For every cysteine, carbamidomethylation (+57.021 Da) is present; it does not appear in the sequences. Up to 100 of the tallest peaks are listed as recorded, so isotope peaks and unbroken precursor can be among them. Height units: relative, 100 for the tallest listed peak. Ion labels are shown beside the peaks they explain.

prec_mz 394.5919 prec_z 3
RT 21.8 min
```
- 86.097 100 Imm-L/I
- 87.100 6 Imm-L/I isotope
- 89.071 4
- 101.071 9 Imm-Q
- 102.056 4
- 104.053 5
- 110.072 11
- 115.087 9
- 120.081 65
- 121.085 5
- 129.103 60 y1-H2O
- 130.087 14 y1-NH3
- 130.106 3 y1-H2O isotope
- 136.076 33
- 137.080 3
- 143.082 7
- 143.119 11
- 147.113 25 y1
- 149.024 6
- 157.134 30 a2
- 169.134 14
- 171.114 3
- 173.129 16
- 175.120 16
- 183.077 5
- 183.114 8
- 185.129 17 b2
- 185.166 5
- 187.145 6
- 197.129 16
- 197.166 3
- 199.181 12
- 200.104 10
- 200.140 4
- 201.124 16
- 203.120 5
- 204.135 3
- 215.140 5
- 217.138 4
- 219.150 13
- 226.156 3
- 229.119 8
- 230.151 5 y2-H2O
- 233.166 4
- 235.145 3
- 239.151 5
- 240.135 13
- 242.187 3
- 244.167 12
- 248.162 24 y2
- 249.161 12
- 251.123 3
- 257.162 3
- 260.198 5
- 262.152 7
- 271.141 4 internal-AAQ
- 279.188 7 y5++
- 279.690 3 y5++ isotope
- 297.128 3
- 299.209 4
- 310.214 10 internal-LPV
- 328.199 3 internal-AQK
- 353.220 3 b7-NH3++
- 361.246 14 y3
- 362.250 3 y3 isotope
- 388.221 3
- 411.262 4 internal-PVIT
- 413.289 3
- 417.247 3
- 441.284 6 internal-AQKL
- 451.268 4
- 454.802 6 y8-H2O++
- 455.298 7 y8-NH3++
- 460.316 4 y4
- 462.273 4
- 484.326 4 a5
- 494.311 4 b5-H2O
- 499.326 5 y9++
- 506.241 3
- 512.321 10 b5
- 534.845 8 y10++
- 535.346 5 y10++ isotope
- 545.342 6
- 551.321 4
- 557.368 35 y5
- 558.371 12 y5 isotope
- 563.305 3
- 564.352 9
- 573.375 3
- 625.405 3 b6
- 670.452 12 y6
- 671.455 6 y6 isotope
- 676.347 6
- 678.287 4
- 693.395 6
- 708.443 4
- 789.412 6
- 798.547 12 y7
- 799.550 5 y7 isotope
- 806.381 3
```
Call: LAAQKLPVITK (99%)
Theoretical neutral mass: 1180.7543 Da
Matched intensity: 50%
Bonds covered: 9 of 10
Precursor neutral mass: 1180.754 Da
Residues whose order the peaks leave open: A3-Q4

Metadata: Experimental condition: organism: mouse cecal microbiota; treatment: 100% U-13C glucose labelling; medium: deoxygenated M9 medium with 0.3 g/L sodium thioglycolate; setting: anaerobic incubation. The sample was digested using trypsin. Spectra from Orbitrap Fusion Lumos, fragmentation method HCD.